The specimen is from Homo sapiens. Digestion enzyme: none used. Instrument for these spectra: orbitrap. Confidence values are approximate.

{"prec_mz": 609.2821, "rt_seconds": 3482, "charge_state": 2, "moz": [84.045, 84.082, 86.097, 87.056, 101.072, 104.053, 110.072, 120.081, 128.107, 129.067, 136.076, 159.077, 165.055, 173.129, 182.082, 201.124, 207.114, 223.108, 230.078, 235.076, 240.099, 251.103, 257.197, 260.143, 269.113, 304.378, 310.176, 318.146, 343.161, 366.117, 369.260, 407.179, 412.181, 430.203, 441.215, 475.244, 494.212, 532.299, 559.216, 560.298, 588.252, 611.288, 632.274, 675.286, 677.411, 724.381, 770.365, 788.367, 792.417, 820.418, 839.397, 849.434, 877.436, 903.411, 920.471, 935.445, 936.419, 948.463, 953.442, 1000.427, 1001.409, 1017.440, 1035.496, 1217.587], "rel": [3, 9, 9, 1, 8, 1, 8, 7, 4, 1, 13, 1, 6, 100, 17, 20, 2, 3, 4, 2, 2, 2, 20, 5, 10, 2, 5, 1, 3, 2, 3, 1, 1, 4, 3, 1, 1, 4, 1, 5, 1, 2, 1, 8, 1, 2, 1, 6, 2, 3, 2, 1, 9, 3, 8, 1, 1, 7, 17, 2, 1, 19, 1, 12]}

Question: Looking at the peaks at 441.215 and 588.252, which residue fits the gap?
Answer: That is a gap of 147.037, so it matches methionine (M) with oxidation (residue mass 147.035).

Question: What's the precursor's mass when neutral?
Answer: With 1.00728 as the proton mass, (m/z − 1.00728) × 2 = 1216.550 Da.

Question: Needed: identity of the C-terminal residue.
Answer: Tyrosine (Y).

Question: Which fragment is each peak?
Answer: 182.08: y1 +Y | 310.18: y2 +K | 441.22: y3 +M | 588.25: y4 +M[+15.9949] | 675.29: y5 +S | 788.37: y6 +L | 1017.44: y8 +ND | 201.12: b2 +TV | 611.29: y5-CH4SO | 770.37: y6-H2O | 839.40: y7-CH4SO | 953.44: y8-CH4SO | 412.18: b4-H2O | 173.13: a2 | 230.08: internal-ND | 235.08: internal-SM[+15.9949] | 260.14: internal-MK | 343.16: internal-NDL | 366.12: internal-SM[+15.9949]M | 407.18: internal-M[+15.9949]MK | 494.21: internal-SM[+15.9949]MK | 84.08: immonium K-NH3 | 86.10: immonium L/I | 87.06: immonium N | 104.05: immonium M | 136.08: immonium Y

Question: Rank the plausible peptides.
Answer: TVNDLSM[+15.9949]MKY (0.95)

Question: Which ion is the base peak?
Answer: m/z 173.129 is assigned as a2, that is, the first 2 residues (TV), charge 1+, minus CO.

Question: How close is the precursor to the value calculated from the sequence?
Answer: With a calculated m/z of 609.2807, the error comes to +2.3 ppm.

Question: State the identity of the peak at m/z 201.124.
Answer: m/z 201.124 represents b2, namely the first 2 residues (TV), charge 1+.

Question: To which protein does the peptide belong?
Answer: Carnosine N-methyltransferase (CARNMT1, Q8N4J0), residues 387 to 396.